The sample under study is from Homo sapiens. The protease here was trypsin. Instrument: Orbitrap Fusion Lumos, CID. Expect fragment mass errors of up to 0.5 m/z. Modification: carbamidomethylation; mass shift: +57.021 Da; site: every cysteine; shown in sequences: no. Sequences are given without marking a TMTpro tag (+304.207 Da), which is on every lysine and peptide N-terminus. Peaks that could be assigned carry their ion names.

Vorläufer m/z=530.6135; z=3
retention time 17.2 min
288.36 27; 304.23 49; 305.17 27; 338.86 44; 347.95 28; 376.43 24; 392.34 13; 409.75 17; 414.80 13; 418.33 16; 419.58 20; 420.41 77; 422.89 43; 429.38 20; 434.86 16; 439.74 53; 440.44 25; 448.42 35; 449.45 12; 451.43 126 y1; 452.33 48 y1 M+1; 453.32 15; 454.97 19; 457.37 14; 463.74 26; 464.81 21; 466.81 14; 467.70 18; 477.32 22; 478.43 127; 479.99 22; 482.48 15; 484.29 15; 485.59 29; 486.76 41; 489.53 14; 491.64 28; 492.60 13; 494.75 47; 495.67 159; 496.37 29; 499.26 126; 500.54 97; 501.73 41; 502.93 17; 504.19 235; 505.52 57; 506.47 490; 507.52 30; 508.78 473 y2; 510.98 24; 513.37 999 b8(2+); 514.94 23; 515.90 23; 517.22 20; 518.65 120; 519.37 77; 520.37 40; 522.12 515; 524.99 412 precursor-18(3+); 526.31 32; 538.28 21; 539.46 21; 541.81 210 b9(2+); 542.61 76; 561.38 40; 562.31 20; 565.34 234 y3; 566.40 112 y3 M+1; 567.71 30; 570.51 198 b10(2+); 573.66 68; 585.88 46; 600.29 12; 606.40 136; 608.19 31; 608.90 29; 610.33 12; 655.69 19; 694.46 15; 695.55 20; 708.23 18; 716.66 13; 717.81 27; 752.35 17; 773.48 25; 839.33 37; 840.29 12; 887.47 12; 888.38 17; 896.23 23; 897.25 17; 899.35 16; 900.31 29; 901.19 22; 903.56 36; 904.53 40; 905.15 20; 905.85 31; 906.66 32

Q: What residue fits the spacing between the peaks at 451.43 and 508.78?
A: The difference is 57.35, which corresponds to glycine (G), residue mass 57.02.

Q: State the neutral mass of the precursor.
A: 1588.819 Da [(m/z − 1.00728) × 3].

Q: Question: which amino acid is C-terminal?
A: Lysine, symbol K.

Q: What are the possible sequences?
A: DSTSGSGEGGK (confidence 99%)

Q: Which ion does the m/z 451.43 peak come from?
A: m/z: 451.43 | Ion: y1 | Description: the last residue (K), charge 1+

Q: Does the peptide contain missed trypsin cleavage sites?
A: No missed sites.

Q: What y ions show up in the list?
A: y1, y2 and y3.

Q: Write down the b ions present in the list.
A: b8, b9 and b10.